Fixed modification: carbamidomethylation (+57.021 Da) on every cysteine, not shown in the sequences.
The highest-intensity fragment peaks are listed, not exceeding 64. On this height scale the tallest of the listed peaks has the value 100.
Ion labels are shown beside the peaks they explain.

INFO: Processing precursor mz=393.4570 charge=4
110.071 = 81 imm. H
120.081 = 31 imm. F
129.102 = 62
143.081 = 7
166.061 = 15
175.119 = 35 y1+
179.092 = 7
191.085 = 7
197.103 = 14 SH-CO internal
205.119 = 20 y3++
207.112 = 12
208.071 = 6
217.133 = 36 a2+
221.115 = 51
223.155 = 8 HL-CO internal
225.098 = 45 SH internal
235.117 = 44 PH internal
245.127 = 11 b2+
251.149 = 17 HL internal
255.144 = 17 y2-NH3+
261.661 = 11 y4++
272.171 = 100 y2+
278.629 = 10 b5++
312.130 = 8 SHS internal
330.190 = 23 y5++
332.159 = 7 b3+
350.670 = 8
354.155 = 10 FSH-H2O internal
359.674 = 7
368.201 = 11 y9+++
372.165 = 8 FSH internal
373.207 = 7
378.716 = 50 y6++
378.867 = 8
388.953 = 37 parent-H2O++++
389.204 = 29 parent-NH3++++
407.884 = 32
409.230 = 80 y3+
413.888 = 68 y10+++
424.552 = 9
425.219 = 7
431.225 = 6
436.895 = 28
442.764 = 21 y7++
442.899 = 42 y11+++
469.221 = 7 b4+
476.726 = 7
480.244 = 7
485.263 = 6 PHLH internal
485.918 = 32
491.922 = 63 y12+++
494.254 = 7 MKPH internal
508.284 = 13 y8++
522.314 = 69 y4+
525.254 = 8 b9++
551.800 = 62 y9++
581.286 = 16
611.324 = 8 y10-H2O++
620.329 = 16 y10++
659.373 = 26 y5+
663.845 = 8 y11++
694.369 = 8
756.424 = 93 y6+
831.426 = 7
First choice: PFSHSMKPHLHPR
Assignment confidence: secure
Elemental formula: C71H107N23O16S; Monoisotopic mass: 1569.7987 Da; Share of listed intensity explained: 78%; Bonds covered: 12 of 12; Protein: Lysozyme g-like protein 2 (LYG2, Q86SG7); Location: 22-34; Measured neutral mass: 1569.799 Da; Stretches of unproven order: none

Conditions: The sample comes from Homo sapiens. Fragmented using HCD.